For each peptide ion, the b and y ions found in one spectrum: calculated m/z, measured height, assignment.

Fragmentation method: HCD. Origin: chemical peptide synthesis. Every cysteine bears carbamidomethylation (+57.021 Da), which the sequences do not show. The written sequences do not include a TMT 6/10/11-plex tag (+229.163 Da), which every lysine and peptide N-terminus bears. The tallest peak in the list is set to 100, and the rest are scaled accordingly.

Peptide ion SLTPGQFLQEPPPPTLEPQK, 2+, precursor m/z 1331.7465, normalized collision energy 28
317.202(1) (b_1)
376.276(5) (y_1)
430.286(4) (b_2)
531.334(20) (b_3)
601.387(36) (y_3)
666.890(4) (y_10 2+)
685.408(1) (b_5)
730.430(7) (y_4)
813.467(5) (b_6)
843.514(3) (y_5)
960.535(5) (b_7)
1041.614(3) (y_7)
1066.583(11) (y_17 2+)
1073.619(9) (b_8)
1117.107(2) (y_18 2+)
1138.667(8) (y_8)
1173.649(2) (y_19 2+)
1201.678(11) (b_9)
1235.720(16) (y_9)
1330.720(76) (b_10)
1332.772(100) (y_10)
1427.773(9) (b_11)
1461.815(6) (y_11)
1524.826(1) (b_12)
1589.874(3) (y_12)
1702.958(2) (y_13)

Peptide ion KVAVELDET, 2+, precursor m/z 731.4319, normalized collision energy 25
249.108(2) (y_2)
364.135(1) (y_3)
428.805(13) (b_4 2+)
477.219(1) (y_4)
493.326(33) (b_5 2+)
549.868(29) (b_6 2+)
587.428(3) (b_1)
606.262(1) (y_5)
607.381(100) (b_7 2+)
671.903(94) (b_8 2+)
686.497(2) (b_2)
757.534(4) (b_3)
856.602(6) (b_4)
985.645(4) (b_5)
1098.729(3) (b_6)
1213.756(3) (b_7)

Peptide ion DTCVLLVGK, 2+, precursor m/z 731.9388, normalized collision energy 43
345.197(74) (b_1)
376.276(34) (y_1)
433.297(100) (y_2)
446.245(25) (b_2)
532.366(53) (y_3)
606.275(86) (b_3)
645.450(35) (y_4)
705.344(77) (b_4)
758.534(21) (y_5)
818.428(81) (b_5)
857.602(5) (y_6)
931.512(38) (b_6)
1017.633(4) (y_7)
1030.580(9) (b_7)
1087.602(3) (b_8)
1118.681(4) (y_8)

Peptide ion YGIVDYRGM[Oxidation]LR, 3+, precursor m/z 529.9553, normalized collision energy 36
175.119(14) (y_1)
288.203(4) (y_2)
393.234(8) (b_1)
406.216(80) (y_6 2+)
450.255(16) (b_2)
492.260(4) (y_4)
563.339(27) (b_3)
648.361(4) (y_5)
650.831(2) (b_9 2+)
662.407(10) (b_4)
777.434(100) (b_5)

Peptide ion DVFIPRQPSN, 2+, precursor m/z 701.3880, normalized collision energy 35
133.061(7) (y_1)
220.093(17) (y_2)
317.146(30) (y_3)
345.197(100) (b_1)
444.266(50) (b_2)
445.204(3) (y_4)
479.290(40) (b_6 2+)
543.319(20) (b_7 2+)
591.334(95) (b_3)
635.361(10) (b_9 2+)
698.358(30) (y_6)
704.418(93) (b_4)
811.442(5) (y_7)
958.510(13) (y_8)
1057.579(22) (y_9)

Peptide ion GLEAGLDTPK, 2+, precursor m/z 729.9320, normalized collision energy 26
287.192(4) (b_1)
376.276(12) (y_1)
400.276(11) (b_2)
473.328(37) (y_2)
529.318(25) (b_3)
574.376(94) (y_3)
600.355(16) (b_4)
657.377(7) (b_5)
689.403(11) (y_4)
770.461(13) (b_6)
802.487(3) (y_5)
859.509(14) (y_6)
885.488(100) (b_7)
930.546(17) (y_7)
986.536(21) (b_8)
1059.588(9) (y_8)
1172.672(3) (y_9)

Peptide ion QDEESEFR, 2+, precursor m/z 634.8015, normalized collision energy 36
175.119(44) (y_1)
322.187(100) (y_2)
358.229(17) (b_1)
451.230(3) (y_3)
473.256(40) (b_2)
538.262(25) (y_4)
602.298(23) (b_3)
667.305(14) (y_5)
731.341(34) (b_4)
796.347(35) (y_6)
818.373(26) (b_5)
911.374(17) (y_7)
947.416(58) (b_6)
1094.484(14) (b_7)

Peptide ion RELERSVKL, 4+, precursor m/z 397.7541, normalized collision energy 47
132.102(45) (y_1)
193.639(84) (b_1 2+)
258.161(89) (b_2 2+)
305.185(63) (b_5 3+)
314.703(37) (b_3 2+)
334.196(6) (b_6 3+)
367.219(5) (b_7 3+)
379.224(89) (b_4 2+)
386.271(68) (b_1)
416.284(7) (y_5 2+)
457.274(24) (b_5 2+)
480.806(14) (y_6 2+)
489.360(100) (y_2)
500.790(3) (b_6 2+)
515.314(17) (b_2)
550.325(33) (b_7 2+)
588.428(12) (y_3)
628.398(9) (b_3)
675.460(13) (y_4)
757.441(28) (b_4)
1099.642(5) (b_7)